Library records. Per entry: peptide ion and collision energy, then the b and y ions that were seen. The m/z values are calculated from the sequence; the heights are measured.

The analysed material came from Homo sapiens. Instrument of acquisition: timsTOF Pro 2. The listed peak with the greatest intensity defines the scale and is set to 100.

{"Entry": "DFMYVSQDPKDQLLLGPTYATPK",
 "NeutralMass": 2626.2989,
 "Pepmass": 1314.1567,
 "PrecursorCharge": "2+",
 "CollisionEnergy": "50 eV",
 "mzs": [557.206,743.307,834.436,1454.626,1641.921],
 "intensities": [42,100,19,45,89],
 "ann": ["b4","b6","y8","b12","y15"]}

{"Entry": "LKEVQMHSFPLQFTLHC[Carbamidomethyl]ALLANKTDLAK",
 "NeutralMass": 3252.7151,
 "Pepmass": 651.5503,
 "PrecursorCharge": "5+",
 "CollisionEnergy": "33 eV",
 "mzs": [242.186,331.234,371.229,395.227,470.297,547.309,550.781,599.308,655.850,659.363,675.404,719.879,789.446,834.959,860.484,973.568,1029.064,1077.591,1086.652,1100.556,1157.689,1317.719],
 "intensities": [89,80,17,15,86,42,88,68,74,18,75,23,49,46,35,20,32,58,34,100,46,38],
 "ann": ["b2","y3","b3","y7++","b4","y5","b9++","b10++","b11++","y12++","y6","b12++","y7","y15++","y8","y9","y18++","y19++","y10","b9","y11","y12"]}

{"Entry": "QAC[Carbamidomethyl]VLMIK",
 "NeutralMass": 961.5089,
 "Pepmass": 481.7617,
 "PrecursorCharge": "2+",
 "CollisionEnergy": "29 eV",
 "mzs": [260.197,360.134,391.237,504.321,603.390,763.420,834.458],
 "intensities": [32,65,80,94,100,43,23],
 "ann": ["y2","b3","y3","y4","y5","y6","y7"]}

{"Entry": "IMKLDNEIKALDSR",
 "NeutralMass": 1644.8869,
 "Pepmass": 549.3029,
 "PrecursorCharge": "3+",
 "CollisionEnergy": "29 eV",
 "mzs": [262.151,345.201,373.227,377.178,401.743,486.311,490.262,523.285,561.299,580.799,637.341,689.394,692.879,701.388,715.381,766.909,802.478,844.423,957.507,1160.591],
 "intensities": [50,28,21,29,100,46,65,75,59,76,25,44,78,64,26,11,38,10,24,10],
 "ann": ["y2","y6++","b3","y3","y7++","b4","y4","y9++","y5","y10++","y11++","y6","b12++","y12++","b6","y13++","y7","b7","b8","y10"]}

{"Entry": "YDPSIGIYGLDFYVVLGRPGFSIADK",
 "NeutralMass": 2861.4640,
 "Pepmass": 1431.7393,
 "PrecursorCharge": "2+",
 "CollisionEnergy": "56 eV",
 "mzs": [576.266,746.372,834.436,909.435,1079.541,1160.642,1194.568],
 "intensities": [81,30,26,23,100,63,51],
 "ann": ["b5","b7","y8","b8","b10","y11","b11"]}